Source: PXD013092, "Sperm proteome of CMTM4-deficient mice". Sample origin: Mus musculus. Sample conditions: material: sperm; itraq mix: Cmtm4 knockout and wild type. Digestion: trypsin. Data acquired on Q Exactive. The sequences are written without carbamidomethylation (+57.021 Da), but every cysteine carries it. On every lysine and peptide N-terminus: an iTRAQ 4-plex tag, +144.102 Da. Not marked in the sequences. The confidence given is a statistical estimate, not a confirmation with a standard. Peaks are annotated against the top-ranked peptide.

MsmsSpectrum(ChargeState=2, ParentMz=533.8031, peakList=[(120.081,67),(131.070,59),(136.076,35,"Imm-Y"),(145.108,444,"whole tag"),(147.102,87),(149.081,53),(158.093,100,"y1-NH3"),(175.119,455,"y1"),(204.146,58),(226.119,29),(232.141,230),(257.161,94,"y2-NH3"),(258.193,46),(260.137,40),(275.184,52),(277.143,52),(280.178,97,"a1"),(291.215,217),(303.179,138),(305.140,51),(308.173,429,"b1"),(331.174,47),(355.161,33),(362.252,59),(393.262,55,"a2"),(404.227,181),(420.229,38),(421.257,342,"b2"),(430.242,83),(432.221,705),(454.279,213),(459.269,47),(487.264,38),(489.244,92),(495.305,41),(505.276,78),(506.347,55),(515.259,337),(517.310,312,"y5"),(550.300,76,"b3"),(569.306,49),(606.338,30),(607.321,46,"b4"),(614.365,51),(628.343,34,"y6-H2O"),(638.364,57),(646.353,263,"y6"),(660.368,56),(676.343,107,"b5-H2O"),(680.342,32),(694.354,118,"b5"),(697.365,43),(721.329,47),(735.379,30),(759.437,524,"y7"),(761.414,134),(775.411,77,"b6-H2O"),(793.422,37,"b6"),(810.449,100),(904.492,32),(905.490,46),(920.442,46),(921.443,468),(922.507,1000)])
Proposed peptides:
* YLEGSVVR [99%]
Modified residues: only the fixed ones | Formula: C45[13C]3H79N12[15N]O14 | Monoisotopic mass: 1065.5940 Da | Precursor error: -2.2 ppm | Explained intensity: 40% | Bonds covered: 7 of 7 | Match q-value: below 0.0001 | From protein: Sushi domain-containing protein 2 (Susd2, Q9DBX3) | Protein positions: 738-745 | Taxon: Mus musculus | Neutral mass: 1065.592 Da | Order not fixed by the main ion series: none